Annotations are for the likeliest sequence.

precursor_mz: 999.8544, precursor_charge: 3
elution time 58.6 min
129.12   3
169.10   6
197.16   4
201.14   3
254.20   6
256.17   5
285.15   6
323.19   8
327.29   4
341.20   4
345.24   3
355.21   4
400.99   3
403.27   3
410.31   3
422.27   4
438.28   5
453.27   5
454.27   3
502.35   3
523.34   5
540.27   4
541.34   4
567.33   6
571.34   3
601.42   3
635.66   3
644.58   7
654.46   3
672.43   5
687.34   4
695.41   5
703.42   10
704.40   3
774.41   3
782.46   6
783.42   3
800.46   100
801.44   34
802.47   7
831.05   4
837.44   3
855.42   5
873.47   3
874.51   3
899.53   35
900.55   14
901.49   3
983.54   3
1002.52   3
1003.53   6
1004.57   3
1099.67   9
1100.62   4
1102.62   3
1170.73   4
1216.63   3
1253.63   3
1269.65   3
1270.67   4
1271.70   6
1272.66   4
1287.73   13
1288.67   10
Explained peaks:
703.42: y7
800.46: y8
899.53: y9
1099.67: y11
1170.73: y12
1271.70: y13
285.15: b3
453.27: b5
540.27: b6
687.34: b7
774.41: b8
873.47: b9
1102.62: b11
1216.63: b12
1287.73: b13
345.24: y3-H2O
782.46: y8-H2O
523.34: b6-NH3
983.54: b10-H2O
1269.65: b13-H2O
1270.67: b13-NH3
704.40: y7 M+1
801.44: y8 M+1
900.55: y9 M+1
1100.62: y11 M+1
1272.66: y13 M+1
1288.67: b13 M+1
Top hit: VGQPASFSVQTNAPVGSVTATVVPPSGVESK
Assignment confidence: near certain
PTMs: none; Chemical formula: C131H213N35O45; Calculated mass: 2996.5455 Da; Intensity explained: 66%; Protein: Calponin-homology (CH) domain-containing protein (A0A913WYH0); Location: 2962-2992; Organism: Exaiptasia diaphana; Observed mass: 2996.541 Da; Order not shown by the fragments: V1-Q3, P4-A5, Q10-T11, P14-V18, T21-V22, P25-K31

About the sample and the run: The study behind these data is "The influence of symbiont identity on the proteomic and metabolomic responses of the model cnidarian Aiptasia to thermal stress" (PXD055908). organism=Exaiptasia diaphana. Proteins were digested with trypsin. Fragmentation was carried out by HCD, with Orbitrap Fusion Lumos as the instrument. Low-resolution MS/MS; allow 0.5 m/z on fragment masses.